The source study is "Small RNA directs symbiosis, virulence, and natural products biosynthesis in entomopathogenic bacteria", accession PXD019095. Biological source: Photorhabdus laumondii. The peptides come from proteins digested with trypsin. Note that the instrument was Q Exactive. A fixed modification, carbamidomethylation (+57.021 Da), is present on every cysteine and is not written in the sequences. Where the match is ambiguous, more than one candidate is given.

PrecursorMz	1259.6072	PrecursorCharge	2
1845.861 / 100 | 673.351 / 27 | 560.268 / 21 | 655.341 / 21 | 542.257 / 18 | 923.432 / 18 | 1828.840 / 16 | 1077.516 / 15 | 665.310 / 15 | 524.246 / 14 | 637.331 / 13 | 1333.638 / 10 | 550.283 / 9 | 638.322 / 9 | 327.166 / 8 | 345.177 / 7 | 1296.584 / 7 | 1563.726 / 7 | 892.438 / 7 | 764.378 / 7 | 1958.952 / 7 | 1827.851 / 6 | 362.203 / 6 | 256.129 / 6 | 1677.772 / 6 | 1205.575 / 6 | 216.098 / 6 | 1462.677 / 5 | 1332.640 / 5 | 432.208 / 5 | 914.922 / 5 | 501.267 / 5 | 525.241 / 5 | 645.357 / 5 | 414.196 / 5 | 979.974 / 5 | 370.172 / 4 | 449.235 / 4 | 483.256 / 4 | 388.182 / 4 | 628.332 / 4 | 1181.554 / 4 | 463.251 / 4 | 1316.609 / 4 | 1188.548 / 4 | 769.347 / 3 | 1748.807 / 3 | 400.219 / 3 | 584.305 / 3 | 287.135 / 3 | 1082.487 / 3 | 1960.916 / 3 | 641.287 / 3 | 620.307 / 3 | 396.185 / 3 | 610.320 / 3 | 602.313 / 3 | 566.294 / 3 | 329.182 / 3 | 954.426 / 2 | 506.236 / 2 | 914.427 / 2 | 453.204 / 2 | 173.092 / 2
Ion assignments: y3 362.203, y4 463.251, y5 550.283, y6 665.310, y7 764.378, y8 892.438, y10 1077.516, y11 1205.575, y12 1333.638, y13 1462.677, y14 1563.726, y15 1677.772, y16 1748.807, y17 1845.861, y17^2+ 923.432, y18 1958.952, y18^2+ 979.974, b2 173.092, b4 345.177, b5 432.208, b6 560.268, b7 673.351, y11-NH3 1188.548, y12-NH3 1316.609, y17-H2O 1827.851, y17-NH3 1828.840, y17-H2O^2+ 914.427, y17-NH3^2+ 914.922, b3-H2O 256.129, b4-H2O 327.166, b5-H2O 414.196, b6-H2O 542.257, b7-H2O 655.341, a7 645.357, internal SQ 216.098, internal ASQ 287.135, internal SQI 329.182, internal TASQ 388.182, internal ASQI 400.219, internal PANTEQ 641.287
Peptide candidates:
* ATTASQIPANTEQQGQQVDSTSQK | 99%
Chemical formula: C101H168N32O43 | Precursor error: +2.2 ppm | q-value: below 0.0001 | Source protein: LPS-assembly lipoprotein LptM (GPY51_09840, A0A6L9JK48) | Protein's organism: Photorhabdus laumondii | Neutral mass: 2517.200 Da | Order not shown by the fragments: A1-T2, T3-A4, G15-Q16, S22-K24